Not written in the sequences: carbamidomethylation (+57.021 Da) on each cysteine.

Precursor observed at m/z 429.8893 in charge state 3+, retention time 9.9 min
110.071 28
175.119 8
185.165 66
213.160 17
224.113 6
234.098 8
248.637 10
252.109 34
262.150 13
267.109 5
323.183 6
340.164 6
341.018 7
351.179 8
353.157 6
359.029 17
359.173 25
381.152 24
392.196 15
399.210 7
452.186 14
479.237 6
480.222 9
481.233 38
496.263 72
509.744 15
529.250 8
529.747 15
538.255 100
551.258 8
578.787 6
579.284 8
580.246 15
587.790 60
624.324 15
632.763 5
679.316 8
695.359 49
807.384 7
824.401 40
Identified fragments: [(175.119, "y_1"), (262.150, "y_2"), (399.210, "y_3"), (496.263, "y_4"), (248.637, "y_4(2+)"), (624.324, "y_5"), (695.359, "y_6"), (824.401, "y_7"), (481.233, "y_8(2+)"), (509.744, "y_9(2+)"), (340.164, "y_9(3+)"), (538.255, "y_10(2+)"), (359.173, "y_10(3+)"), (587.790, "y_11(2+)"), (392.196, "y_11(3+)"), (213.160, "b_2"), (479.237, "y_4-NH3"), (529.250, "y_10-H2O(2+)"), (529.747, "y_10-NH3(2+)"), (578.787, "y_11-H2O(2+)"), (185.165, "a_2"), (252.109, "int GGH"), (267.109, "int HE"), (351.179, "int VGGH"), (381.152, "int GGHE"), (110.071, "immonium H"), (579.284, "y_11-H2O(2+)+i")]
Best candidate: IVGGHEAQPHSR (confidence 99%)
Theoretical neutral mass: 1286.6480 Da
Precursor mass error: -1.5 ppm
Intensity explained: 86%
Bonds covered: 11 of 11
From protein: Myeloblastin (PRTN3, P24158)
Position in protein: 28-39
Species: Homo sapiens

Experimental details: organism=Homo sapiens. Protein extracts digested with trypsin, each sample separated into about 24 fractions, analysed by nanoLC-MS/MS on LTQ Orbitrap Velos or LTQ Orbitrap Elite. These are HCD spectra.